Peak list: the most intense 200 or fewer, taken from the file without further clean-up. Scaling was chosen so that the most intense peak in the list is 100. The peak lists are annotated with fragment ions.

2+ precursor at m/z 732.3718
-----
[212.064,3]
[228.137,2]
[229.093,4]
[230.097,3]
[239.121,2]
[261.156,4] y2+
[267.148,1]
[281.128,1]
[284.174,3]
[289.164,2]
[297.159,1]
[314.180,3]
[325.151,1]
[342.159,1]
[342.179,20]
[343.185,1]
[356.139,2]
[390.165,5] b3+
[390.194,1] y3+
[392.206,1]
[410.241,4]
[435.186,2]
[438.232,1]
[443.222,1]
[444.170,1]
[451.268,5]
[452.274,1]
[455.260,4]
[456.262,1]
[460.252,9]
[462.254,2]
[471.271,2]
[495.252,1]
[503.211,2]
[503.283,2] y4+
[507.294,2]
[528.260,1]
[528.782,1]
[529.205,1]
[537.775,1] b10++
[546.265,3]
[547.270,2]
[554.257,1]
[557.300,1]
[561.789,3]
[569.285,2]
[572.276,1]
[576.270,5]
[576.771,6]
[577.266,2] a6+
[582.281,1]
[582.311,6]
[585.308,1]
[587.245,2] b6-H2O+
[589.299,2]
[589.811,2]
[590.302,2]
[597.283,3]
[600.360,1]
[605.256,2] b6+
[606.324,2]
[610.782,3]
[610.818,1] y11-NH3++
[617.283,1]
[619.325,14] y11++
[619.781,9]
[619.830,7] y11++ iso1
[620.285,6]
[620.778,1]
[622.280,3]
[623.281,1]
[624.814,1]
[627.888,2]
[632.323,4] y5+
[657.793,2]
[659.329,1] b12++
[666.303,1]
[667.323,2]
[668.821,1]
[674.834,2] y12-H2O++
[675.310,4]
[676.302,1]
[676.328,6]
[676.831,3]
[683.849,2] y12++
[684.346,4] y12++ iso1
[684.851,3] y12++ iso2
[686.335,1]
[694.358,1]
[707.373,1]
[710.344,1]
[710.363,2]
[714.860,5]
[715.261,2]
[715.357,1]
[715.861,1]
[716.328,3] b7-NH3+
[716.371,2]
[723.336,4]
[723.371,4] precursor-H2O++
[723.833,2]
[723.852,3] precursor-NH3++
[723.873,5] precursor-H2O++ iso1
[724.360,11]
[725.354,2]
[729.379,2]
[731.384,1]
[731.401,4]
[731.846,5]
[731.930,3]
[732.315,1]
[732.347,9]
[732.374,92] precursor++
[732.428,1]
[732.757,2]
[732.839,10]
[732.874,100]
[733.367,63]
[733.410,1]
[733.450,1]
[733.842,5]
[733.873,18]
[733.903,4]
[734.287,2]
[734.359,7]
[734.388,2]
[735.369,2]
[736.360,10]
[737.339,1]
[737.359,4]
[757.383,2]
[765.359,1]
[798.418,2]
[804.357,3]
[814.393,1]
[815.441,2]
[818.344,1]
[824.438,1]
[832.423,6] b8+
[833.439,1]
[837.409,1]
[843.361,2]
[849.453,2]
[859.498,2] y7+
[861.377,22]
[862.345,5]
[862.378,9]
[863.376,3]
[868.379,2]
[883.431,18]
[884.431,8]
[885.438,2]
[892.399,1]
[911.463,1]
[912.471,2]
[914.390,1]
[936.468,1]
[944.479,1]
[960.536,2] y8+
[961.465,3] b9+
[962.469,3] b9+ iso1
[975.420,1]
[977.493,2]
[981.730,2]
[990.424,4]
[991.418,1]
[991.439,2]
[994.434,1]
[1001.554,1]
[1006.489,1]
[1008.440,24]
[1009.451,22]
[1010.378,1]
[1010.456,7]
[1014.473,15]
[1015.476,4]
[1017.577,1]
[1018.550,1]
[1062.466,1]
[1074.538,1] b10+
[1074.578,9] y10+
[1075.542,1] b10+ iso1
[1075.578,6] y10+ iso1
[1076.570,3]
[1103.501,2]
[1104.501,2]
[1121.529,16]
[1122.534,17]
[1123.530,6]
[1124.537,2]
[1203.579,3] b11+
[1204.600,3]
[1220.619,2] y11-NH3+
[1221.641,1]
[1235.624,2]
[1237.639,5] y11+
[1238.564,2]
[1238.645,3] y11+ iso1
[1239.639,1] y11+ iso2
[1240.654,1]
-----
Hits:
  PEYGGTKVEIENK	99%
Mods: none
Elemental formula: C64H102N16O23
Monoisotopic mass: 1462.7304 Da
Precursor mass error: -0.9 ppm
Cleavages seen: 10 of 12
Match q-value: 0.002
Protein match: 10 kDa heat shock protein, mitochondrial (EDS130_LOCUS11883, A0A814CCE3)
Precursor neutral mass: 1462.729 Da
Residues the ladder does not order: K7-V8

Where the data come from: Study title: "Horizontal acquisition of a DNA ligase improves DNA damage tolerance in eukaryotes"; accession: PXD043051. organism=Adineta vaga. Experimental condition: material: whole animal soluble protein extract. Enzyme: trypsin. Data were collected on timsTOF Pro.